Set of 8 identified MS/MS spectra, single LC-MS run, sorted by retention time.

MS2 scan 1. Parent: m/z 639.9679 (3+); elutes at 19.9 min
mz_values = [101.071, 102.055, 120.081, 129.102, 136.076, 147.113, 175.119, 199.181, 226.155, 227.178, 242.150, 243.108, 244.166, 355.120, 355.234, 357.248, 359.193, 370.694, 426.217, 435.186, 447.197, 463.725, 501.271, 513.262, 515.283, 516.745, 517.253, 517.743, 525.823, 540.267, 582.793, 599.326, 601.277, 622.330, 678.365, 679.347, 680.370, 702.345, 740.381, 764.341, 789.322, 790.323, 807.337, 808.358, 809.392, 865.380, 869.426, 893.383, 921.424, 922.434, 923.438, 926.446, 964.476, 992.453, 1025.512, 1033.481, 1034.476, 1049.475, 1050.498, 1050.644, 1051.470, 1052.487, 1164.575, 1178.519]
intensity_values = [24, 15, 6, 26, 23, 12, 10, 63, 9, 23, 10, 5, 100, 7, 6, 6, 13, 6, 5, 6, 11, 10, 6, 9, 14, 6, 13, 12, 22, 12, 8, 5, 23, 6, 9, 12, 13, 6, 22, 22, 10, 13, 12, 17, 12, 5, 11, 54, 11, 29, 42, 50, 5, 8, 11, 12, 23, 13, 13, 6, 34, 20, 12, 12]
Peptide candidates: {"ERSPMYEVGEVTNNHR": 0.99}
Error: +1.0 ppm; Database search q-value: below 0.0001
Fragment matches:
b7 893.383
y8 926.446
immonium Y 136.076
b5 601.277
b6 764.341
y6 740.381
y14-NH3^2 808.358
a1 102.055
b9 1049.475
b10 1178.519
y4 540.267
y9 1025.512
b7^2 447.197
y7 869.426
y8^2 463.725
y1 175.119
y9^2 513.262
b8 992.453
y6^2 370.694
y3 426.217

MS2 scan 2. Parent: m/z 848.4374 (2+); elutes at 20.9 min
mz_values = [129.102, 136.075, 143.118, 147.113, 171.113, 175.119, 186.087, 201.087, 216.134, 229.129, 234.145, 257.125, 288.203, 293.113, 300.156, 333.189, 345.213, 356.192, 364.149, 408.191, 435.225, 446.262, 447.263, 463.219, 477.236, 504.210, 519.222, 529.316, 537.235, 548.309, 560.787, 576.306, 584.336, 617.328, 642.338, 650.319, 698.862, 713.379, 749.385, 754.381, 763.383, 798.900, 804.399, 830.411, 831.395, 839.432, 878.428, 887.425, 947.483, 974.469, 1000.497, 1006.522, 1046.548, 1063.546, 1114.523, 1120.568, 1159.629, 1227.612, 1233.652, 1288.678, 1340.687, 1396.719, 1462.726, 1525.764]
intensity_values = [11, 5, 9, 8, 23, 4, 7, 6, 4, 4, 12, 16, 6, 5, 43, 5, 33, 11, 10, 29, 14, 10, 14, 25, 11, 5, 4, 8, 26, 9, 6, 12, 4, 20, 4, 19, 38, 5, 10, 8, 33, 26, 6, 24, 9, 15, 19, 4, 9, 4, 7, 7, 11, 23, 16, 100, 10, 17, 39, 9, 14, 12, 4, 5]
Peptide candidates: {"VAEYLGGKEVIEC[+71.0371]SK": 0.90}
Fragment matches:
y10 1120.568
b3 300.156
y11 1233.652
y12^2 698.862
y13^2 763.383
y3 408.191
y4 537.235
y14^2 798.900
b4 463.219
b2 171.113
y9 1063.546
y11^2 617.328
y7 878.428
y5 650.319
parent-H2O^2 839.432
a4 435.225
y12 1396.719
y2 234.145
b5 576.306
y1-H2O 129.102
int(AEYL) 477.236
b10 1046.548
y6 749.385
b11 1159.629
int(AEY) 364.149
b12 1288.678
a2 143.118
a5 548.309
b9 947.483
y1 147.113
y13-H2O^2 754.381
y8 1006.522
y10^2 560.787
int(AE) 201.087
int(IEC[+71.0371]S) 504.210
y13 1525.764
immonium Y 136.075
int(EY) 293.113
y4-H2O 519.222
b13 1462.726
y2-H2O 216.134

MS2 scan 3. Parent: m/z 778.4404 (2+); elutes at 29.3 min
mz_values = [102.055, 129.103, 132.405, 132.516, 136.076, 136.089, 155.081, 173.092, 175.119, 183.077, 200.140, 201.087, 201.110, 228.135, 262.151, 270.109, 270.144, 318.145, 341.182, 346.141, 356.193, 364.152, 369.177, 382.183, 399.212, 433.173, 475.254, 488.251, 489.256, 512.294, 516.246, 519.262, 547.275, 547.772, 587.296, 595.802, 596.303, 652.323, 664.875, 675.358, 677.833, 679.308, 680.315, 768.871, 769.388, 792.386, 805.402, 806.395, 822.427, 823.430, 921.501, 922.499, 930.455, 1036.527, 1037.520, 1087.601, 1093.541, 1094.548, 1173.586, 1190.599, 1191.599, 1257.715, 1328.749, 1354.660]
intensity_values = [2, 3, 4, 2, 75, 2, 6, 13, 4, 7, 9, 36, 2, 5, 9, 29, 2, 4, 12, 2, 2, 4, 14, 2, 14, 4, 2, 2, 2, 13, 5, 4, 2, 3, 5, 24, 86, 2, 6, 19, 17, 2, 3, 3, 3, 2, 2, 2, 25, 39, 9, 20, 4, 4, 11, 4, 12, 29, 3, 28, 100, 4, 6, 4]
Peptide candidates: {"NIAGIEEIKIDVNK": 0.90}
Error: +2.9 ppm; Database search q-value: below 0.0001
Fragment matches:
a2 200.140
y12^2 664.875
y12 1328.749
b2 228.135
y9 1087.601
y11 1257.715
y1-H2O 129.103
immonium E 102.055
b4 356.193
y4 475.254

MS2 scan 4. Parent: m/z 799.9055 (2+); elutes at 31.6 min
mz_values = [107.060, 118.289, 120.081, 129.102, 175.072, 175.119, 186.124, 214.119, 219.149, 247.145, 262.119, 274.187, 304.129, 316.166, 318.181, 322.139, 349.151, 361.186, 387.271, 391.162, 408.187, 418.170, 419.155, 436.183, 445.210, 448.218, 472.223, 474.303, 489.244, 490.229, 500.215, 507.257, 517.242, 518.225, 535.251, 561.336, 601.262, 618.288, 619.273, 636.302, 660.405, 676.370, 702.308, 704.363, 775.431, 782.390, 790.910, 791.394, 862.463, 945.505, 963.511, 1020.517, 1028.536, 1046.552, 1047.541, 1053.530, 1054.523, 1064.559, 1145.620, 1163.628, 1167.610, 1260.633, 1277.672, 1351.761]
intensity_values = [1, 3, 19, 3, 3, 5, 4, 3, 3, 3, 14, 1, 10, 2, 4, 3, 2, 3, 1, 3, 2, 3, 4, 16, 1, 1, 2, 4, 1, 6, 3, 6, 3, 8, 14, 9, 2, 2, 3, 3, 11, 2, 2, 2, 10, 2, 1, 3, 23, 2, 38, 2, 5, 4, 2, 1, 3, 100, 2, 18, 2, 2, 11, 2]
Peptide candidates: {"SSFNVTTSDVSSLVR": 0.99}
Error: +1.1 ppm; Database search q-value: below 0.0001
Fragment matches:
y10 1064.559
y9 963.511
y8 862.463
immonium F 120.081
y11 1163.628
b4 436.183
b5 535.251
int(FN) 262.119
y6 660.405
y12 1277.672
b3-H2O 304.129
y7 775.431
y5 561.336
b5-NH3 518.225
a5 507.257
y1 175.119
int(NV-CO) 186.124
y4 474.303
y10-H2O 1046.552
b4-NH3 419.155
parent-NH3^2 791.394
b2 175.072
int(NV) 214.119
b3 322.139
int(FNV) 361.186
b6-NH3 619.273
b5-H2O 517.242
b4-H2O 418.170
b6 636.302
int(SFN) 349.151
y12-NH3 1260.633
y11-H2O 1145.620
y9-H2O 945.505
b6-H2O 618.288
a4 408.187
y13-NH3^2 704.363
y10-NH3 1047.541
y2 274.187
int(SFNV) 448.218
y3 387.271

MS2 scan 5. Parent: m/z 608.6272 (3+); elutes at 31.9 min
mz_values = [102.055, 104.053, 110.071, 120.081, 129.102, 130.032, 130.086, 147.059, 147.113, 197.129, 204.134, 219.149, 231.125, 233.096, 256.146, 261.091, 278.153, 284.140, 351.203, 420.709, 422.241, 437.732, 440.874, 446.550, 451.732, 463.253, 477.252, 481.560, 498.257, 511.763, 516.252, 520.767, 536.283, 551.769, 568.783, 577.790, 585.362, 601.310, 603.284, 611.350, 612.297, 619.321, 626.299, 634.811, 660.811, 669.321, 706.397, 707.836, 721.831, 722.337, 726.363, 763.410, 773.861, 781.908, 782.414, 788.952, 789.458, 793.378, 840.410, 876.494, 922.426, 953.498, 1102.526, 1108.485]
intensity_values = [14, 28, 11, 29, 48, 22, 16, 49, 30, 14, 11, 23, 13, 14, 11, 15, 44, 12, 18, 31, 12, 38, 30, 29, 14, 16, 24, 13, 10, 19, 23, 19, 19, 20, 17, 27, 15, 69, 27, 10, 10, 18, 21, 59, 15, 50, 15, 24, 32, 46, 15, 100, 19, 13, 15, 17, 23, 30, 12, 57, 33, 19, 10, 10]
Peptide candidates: {"(pyro)-QLEKHPWEALSEDMK": 0.99}
Error: +2.1 ppm; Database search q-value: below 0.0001
Fragment matches:
b5-H2O 601.310
y1-H2O 129.102
y6 722.337
y2 278.153
y8 922.426
y7 793.378
y1 147.113
immonium M 104.053
y10^2 603.284
b12-NH3^2 707.836
b8^2 516.252
b9^2 551.769
b13^2 773.861
b5 619.321
y1-NH3 130.086
a2 197.129
immonium E 102.055
b7^2 451.732
immonium H 110.071
y9 1108.485
b9 1102.526

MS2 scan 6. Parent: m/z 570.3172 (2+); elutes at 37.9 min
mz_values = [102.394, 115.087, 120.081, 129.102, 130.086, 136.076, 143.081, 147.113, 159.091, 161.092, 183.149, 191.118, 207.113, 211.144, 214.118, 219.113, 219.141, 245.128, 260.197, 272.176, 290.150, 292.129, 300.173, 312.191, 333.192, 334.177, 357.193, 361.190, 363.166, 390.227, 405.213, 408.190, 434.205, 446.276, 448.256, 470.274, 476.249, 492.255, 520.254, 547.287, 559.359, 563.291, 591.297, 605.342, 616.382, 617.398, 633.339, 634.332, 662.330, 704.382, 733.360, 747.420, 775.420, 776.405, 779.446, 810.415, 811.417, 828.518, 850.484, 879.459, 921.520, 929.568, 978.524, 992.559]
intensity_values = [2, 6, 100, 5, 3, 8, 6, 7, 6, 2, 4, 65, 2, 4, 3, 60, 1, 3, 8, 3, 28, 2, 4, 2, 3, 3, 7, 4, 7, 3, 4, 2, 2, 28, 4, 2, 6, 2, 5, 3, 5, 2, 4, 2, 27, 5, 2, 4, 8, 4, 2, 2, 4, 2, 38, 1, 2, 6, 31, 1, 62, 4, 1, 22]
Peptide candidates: {"FAAAYGIWLK": 0.99}
Error: +2.0 ppm; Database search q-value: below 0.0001
Fragment matches:
immonium F 120.081
a2 191.118
y8 921.520
b2 219.113
y6 779.446
y7 850.484
y3 446.276
b3 290.150
y5 616.382
y9 992.559
immonium Y 136.076
y2 260.197
y1 147.113
int(AAYG) 363.166
int(GIW) 357.193
int(AA-CO) 115.087
int(AA) 143.081
immonium W 159.091
y1-H2O 129.102
y4 559.359
int(YGIW) 520.254
b4 361.190
int(IW) 300.173
int(AYGI) 405.213
int(IW-CO) 272.176
y6^2 390.227
y1-NH3 130.086
int(AAA) 214.118
a4 333.192
int(YGI) 334.177
int(GIWL) 470.274
int(AYG) 292.129

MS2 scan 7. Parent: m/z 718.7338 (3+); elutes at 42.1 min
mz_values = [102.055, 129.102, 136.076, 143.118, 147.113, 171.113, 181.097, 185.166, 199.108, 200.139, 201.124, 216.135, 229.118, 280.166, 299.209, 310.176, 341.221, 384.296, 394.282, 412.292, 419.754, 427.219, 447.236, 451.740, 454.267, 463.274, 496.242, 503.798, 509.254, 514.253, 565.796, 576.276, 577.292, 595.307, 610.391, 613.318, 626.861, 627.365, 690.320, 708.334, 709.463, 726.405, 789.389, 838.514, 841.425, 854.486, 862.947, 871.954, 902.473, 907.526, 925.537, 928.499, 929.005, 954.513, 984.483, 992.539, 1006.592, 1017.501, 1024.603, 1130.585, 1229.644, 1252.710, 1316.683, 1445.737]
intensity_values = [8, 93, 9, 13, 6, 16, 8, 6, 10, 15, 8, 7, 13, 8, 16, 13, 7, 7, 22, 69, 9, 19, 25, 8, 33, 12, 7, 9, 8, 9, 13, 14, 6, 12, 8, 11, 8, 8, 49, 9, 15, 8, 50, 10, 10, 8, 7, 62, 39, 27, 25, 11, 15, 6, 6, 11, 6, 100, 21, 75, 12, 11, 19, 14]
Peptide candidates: {"VAKLPTVESVIDLVNEHYK": 0.99}
Error: +2.9 ppm; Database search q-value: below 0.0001
Fragment matches:
y8 1017.501
y1-H2O 129.102
y9 1130.585
b4 412.292
y15^2 871.954
y6 789.389
y5 690.320
y7 902.473
b9-H2O^2 454.267
b9-H2O 907.526
y3 447.236
b9 925.537
b4-H2O 394.282
b10 1024.603
y11 1316.683
int(PTVE) 427.219
b3 299.209
b2 171.113
y16^2 13C 929.005
int(AK) 200.139
b7 709.463
y12 1445.737
y4 576.276
int(VE) 229.118
y2 310.176
a2 143.118
y9^2 565.796
y10 1229.644
b9^2 463.274
y16^2 928.499
b12 1252.710
int(PTVESV) 613.318
y17^2 992.539
b8 838.514
int(PT) 199.108
int(PTVES) 514.253
immonium Y 136.076
b8^2 419.754
b10-H2O^2 503.798
int(PT-H2O) 181.097
int(TV) 201.124
b16^2 854.486
y7^2 451.740
b12^2 13C 627.365
immonium E 102.055
b12^2 626.861
b6 610.391
y8^2 509.254
a4 384.296
y15-H2O^2 862.947
b10-H2O 1006.592
y1 147.113

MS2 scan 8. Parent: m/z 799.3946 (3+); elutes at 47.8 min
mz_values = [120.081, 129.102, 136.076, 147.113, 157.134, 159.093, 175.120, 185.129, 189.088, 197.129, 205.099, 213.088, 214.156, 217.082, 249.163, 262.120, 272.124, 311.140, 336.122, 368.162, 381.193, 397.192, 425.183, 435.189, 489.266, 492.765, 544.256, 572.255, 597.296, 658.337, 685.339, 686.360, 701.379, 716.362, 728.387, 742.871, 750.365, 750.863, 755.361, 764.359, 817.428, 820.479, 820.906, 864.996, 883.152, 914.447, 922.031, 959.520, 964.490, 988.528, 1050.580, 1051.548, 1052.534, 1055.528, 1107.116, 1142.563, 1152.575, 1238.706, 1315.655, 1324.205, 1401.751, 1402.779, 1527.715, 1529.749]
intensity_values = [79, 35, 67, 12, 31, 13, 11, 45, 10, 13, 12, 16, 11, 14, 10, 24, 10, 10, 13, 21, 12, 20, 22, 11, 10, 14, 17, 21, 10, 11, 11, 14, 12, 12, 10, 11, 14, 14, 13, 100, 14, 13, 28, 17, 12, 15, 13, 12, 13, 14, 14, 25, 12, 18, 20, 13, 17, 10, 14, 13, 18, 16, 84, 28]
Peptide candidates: {"IAFGGFYIPDYTSFTSYYKR": 0.90}
Error: +4.0 ppm; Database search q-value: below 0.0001
Fragment matches:
y12^2 764.359
y12 1527.715
immonium F 120.081
immonium Y 136.076
b2 185.129
a2 157.134
y13^2 820.906
int(FGG) 262.120
int(GGFY) 425.183
int(GFY) 368.162
y9 1152.575
int(PD) 213.088
y6 817.428
y10 1315.655
y7 964.490
y12-H2O^2 755.361
int(FG) 205.099
y1 175.120
int(TS) 189.088
int(FY) 311.140

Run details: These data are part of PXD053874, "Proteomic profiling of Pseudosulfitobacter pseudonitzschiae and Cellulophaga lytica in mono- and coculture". Species listed for the study: Cellulophaga lytica and Pseudosulfitobacter pseudonitzschiae. Sample details: material: cells from agar colonies; medium: RMAR agar (1.2% agar). The proteins underwent trypsin digestion. Setup: Orbitrap Exploris 480, HCD.